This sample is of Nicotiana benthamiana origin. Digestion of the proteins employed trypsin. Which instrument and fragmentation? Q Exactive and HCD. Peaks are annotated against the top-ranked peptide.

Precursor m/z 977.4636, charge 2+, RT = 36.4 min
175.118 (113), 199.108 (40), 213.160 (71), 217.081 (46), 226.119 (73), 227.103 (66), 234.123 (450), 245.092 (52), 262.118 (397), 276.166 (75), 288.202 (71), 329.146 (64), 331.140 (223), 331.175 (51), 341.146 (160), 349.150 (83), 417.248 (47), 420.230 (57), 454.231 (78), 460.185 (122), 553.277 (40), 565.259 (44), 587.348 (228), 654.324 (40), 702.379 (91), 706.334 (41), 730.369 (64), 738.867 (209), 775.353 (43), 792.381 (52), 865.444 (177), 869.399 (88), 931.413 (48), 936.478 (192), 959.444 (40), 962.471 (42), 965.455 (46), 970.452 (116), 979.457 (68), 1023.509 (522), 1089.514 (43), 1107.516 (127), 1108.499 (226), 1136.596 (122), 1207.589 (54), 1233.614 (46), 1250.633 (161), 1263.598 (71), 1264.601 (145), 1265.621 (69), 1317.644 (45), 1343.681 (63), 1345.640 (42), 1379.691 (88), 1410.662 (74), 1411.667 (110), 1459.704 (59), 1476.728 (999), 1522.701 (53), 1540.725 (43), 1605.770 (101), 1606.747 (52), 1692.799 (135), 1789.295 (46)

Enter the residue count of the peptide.
The peptide is 17 residues long.

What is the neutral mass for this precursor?
The m/z less the proton mass (1.00728), all multiplied by 2, is 1952.913 Da.

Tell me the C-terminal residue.
R = arginine.

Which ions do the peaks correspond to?
175.118	y1
288.202	y2
417.248	y3
587.348	y5
702.379	y6
865.444	y7
936.478	y8
1023.509	y9
1136.596	y10
1250.633	y11
1379.691	y12
1476.728	y13
738.867	y13++
1605.770	y14
1692.799	y15
262.118	b2
349.150	b3
931.413	b8
1233.614	y11-NH3
1459.704	y13-NH3
245.092	b2-NH3
331.140	b3-H2O
460.185	b4-H2O
234.123	a2
199.108	int(EP-CO)
217.081	int(SE)
227.103	int(EP)
341.146	int(PEN)
454.231	int(PENL)

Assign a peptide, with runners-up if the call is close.
#1 NFSEPENLSAYDGLELR	firm

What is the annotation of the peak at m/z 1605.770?
The peak at m/z 1605.770 is y14: the last 14 residues (EPENLSAYDGLELR), charge 1+.